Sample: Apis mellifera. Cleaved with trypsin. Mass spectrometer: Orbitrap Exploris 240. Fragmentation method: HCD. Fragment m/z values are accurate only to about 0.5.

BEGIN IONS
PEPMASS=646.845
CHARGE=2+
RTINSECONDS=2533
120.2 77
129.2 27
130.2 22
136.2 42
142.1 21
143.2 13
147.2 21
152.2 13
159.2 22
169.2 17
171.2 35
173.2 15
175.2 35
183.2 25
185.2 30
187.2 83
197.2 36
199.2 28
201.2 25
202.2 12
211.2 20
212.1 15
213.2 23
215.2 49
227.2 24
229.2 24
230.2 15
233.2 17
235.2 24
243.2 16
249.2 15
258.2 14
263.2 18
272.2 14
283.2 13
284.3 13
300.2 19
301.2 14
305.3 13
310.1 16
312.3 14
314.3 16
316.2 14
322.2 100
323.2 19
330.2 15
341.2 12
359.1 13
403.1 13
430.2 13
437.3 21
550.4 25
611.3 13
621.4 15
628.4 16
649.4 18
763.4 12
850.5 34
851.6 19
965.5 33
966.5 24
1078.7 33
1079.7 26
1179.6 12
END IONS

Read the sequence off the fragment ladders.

Since the precursor at m/z 646.845 has charge 2+, its neutral mass is 1291.675 Da.

Start at 19.018 (water plus a proton) and follow the y series from the C-terminus:
y1 175.2: +156.2 = R
y2 322.2: +147.0 = F
y3 437.3: +115.1 = D
y4 550.4: +113.1 = L/I
y5 649.4: +99.0 = V
y6 763.4: +114.0 = N
y7 850.5: +87.1 = S
y8 965.5: +115.0 = D
y9 1078.7: +113.2 = L/I
y10 1179.6: +100.9 = T
Interval from the last y ion to the full peptide (MH+): 113.1 = L/I

The assignment is LTLDSNVLDFR, and calculation gives its mass as 1291.677 Da. The masses do not tell L from I, so that choice is not read from the ladders.

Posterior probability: 0.99
Assignments: Imm-F (120.2); y1 (175.2); a2 (187.2); b2-H2O (197.2); b2 (215.2); a3 (300.2); y2-NH3 (305.3); y2 (322.2); y3 (437.3); y4 (550.4); y5 (649.4); y6 (763.4); y7 (850.5); y7 isotope (851.6); y8 (965.5); y8 isotope (966.5); y9 (1078.7); y9 isotope (1079.7); y10 (1179.6)